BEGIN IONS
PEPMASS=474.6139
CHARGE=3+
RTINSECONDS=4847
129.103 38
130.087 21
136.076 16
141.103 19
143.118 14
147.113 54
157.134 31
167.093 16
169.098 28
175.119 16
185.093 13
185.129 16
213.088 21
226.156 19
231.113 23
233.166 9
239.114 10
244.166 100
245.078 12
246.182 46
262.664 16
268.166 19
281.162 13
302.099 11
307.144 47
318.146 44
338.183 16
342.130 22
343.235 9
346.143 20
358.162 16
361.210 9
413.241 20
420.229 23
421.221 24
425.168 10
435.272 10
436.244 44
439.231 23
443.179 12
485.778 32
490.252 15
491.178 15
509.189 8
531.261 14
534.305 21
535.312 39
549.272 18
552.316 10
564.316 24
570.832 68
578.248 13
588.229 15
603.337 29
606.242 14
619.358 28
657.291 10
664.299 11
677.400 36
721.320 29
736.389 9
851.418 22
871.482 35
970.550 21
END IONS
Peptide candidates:
  IAPAVVH(+57.02)IELFR [highly likely]
Precursor mass error: +0.6 ppm | Intensity explained: 30% | Bond coverage: 9 of 11 | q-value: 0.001 | From protein: Serine protease HTRA1 (HTRA1, Q92743) | Protein positions: 179-190 | Organism: Homo sapiens | Observed mass: 1420.820 Da | Order not fixed by the main ion series: I1-A2, L10-F11
Fragment matches: 570.832 -> y_9^2+, 436.244 -> y_6^2+, 535.312 -> y_8^2+, 677.400 -> y_5, 871.482 -> y_6, 485.778 -> y_7^2+, 157.134 -> a_2, 619.358 -> y_10^2+, 564.316 -> y_4, 970.550 -> y_7, 413.241 -> y_10^3+, 268.166 -> internal-PAV, 175.119 -> y_1, 185.129 -> b_2, 435.272 -> y_3

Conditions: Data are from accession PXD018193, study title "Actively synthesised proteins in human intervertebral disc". Derived from Homo sapiens. Sample details: material: nucleus pulposus; clinical group: adolescent idiopathic scoliosis (young, non-degenerated); treatment: ex vivo explant culture with heavy arginine and lysine in hypoxia (1% oxygen); time: 7 days; medium: arginine- and lysine-free alpha-MEM with 10% dialysed FBS, Arg6 and Lys4. Digestion enzyme: trypsin. Spectra from Orbitrap Fusion Lumos, fragmentation method HCD.